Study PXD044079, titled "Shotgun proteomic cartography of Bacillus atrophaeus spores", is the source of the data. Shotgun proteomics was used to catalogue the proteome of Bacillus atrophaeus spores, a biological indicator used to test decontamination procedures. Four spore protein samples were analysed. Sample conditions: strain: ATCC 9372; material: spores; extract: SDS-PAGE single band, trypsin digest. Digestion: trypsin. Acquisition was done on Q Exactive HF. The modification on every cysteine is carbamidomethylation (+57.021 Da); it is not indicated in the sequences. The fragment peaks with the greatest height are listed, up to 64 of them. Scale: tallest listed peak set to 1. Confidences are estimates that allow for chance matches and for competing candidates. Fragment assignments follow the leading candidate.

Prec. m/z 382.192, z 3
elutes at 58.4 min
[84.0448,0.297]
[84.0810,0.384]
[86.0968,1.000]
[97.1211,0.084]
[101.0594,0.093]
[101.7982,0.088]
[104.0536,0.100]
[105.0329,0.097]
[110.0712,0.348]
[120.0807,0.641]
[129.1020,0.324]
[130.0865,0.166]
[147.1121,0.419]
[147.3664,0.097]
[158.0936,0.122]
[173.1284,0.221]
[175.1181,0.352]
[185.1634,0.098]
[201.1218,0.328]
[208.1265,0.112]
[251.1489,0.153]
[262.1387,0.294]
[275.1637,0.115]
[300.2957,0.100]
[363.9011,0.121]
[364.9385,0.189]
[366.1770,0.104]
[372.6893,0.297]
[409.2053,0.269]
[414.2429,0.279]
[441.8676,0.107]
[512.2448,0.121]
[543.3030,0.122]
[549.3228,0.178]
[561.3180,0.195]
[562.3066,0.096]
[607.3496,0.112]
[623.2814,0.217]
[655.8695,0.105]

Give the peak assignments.
y1: 147.1121
y2: 262.1387
y3: 409.2053
b3: 366.1770
b5: 623.2814
y1-H2O: 129.1020
y1-NH3: 130.0865
a2: 201.1218
int LH: 251.1489
imm E-H2O: 84.0448
imm K-NH3: 84.0810
imm L/I: 86.0968
imm H: 110.0712
imm F: 120.0807

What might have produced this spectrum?
DLHEQIFDK (98%)

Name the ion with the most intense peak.
Peak at m/z 86.0968, assigned imm L/I: the immonium ion of leucine or isoleucine.

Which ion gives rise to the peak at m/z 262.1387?
Assignment for m/z 262.1387: y2, i.e. the last 2 residues (DK), charge 1+.

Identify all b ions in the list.
b3 and b5.

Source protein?
Nicotinate phosphoribosyltransferase (BATR1942_13725, A0ABM5M0H2), residues 414 to 422.